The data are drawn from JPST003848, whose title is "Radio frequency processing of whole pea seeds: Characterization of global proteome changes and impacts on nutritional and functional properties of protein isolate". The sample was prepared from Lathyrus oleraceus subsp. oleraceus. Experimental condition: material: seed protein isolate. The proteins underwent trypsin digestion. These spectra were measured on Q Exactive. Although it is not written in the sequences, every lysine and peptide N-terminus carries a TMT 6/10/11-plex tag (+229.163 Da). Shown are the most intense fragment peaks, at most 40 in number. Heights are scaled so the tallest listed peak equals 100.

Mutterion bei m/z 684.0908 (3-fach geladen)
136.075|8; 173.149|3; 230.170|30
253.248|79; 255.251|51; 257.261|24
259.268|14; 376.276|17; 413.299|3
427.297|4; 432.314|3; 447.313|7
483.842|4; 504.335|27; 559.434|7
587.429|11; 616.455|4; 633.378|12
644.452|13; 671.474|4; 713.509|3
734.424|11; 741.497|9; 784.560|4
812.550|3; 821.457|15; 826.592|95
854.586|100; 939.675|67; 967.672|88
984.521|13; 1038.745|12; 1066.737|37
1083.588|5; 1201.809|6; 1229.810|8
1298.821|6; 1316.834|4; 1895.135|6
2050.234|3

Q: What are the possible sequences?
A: KGPLIVYSTEGAK
Confidence: high, 99%

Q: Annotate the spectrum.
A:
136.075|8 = imm Y; 173.149|3 = ?; 230.170|30 = whole tag
253.248|79 = ?; 255.251|51 = ?; 257.261|24 = ?
259.268|14 = ?; 376.276|17 = y1; 413.299|3 = ?
427.297|4 = ?; 432.314|3 = ?; 447.313|7 = y2
483.842|4 = ?; 504.335|27 = y3; 559.434|7 = a1
587.429|11 = b1; 616.455|4 = a2; 633.378|12 = y4
644.452|13 = b2; 671.474|4 = ?; 713.509|3 = a3
734.424|11 = y5; 741.497|9 = b3; 784.560|4 = ?
812.550|3 = ?; 821.457|15 = y6; 826.592|95 = a4
854.586|100 = b4; 939.675|67 = a5; 967.672|88 = b5
984.521|13 = y7; 1038.745|12 = a6; 1066.737|37 = b6
1083.588|5 = y8; 1201.809|6 = a7; 1229.810|8 = b7
1298.821|6 = b8-H2O; 1316.834|4 = b8; 1895.135|6 = ?
2050.234|3 = ?

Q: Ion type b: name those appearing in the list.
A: b1, b2, b3, b4, b5, b6, b7 and b8.

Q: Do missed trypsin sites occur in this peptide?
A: 1 (after K1).

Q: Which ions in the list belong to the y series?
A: y1, y2, y3, y4, y5, y6, y7 and y8.